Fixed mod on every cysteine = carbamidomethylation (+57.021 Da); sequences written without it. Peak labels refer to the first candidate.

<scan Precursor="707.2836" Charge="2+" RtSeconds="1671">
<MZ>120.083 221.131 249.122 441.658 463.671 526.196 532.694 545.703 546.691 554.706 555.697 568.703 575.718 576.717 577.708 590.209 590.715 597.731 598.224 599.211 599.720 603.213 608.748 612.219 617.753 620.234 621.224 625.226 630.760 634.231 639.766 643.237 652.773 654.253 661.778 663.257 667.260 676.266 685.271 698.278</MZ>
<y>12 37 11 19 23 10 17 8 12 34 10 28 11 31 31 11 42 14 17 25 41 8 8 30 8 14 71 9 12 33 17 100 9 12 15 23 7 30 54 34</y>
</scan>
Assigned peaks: no assignments
Best match: not identified
Precursor neutral mass: 1412.553 Da

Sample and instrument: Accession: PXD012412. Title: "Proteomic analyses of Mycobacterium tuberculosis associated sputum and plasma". The study's record names Mycobacterium tuberculosis and Homo sapiens. Sample conditions: extract: FASP tryptic digest. Digestion: trypsin. The peptide ions were fragmented by HCD; the mass spectrometer was Q Exactive.